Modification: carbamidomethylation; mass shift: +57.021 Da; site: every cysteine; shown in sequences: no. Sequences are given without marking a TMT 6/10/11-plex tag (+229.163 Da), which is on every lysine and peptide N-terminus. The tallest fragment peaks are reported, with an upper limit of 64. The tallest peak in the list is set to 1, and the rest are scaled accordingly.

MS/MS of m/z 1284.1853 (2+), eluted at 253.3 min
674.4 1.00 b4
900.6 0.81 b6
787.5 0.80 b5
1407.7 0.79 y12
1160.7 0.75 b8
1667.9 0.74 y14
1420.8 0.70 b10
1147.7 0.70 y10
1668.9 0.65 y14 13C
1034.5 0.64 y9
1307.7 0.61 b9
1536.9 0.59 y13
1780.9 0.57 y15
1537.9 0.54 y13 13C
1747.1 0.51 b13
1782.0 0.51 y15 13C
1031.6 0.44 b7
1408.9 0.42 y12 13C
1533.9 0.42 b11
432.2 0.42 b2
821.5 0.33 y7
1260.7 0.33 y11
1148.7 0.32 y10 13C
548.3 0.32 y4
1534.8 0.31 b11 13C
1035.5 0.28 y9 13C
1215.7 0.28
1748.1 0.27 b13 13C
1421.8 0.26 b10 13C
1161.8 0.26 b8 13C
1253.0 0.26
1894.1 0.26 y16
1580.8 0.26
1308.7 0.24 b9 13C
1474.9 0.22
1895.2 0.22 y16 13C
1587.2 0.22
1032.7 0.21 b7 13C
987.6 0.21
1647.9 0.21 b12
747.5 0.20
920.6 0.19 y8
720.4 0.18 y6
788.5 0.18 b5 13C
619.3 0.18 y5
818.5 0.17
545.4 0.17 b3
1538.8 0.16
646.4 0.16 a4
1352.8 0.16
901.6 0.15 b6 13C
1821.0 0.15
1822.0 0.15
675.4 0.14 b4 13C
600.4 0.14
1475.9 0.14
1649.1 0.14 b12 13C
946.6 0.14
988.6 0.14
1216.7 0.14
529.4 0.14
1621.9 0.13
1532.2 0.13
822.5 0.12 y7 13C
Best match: SDIEILMEFLLNVTTAPEFR, 0.99
Modifications: only the fixed ones; Molecular formula: C114[13C]4H188N25[15N]O35S; Calculated mass: 2566.3556 Da; Mass error: +0.2 ppm; Share of listed intensity explained: 84%; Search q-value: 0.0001; Source protein: Cytochrome b-c1 complex subunit 2, mitochondrial (Uqcrc2, Q9DB77); Position in protein: 128-147; Taxon: Mus musculus; Order taken from the database: S1-D2, P17-R20

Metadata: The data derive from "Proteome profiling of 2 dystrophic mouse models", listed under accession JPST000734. Species sampled: Mus musculus. Recorded for this sample: strain: C57BL/6 background; material: tibialis anterior muscle; health: mixed: healthy and Duchenne muscular dystrophy models; time: 80 weeks of age; multiplexed genotypes: wild type, mdx, mdx52 (3 mice each). The protease used was trypsin. Precursors were fragmented using CID; instrument: Q Exactive. Fragment tolerance: 0.5 m/z.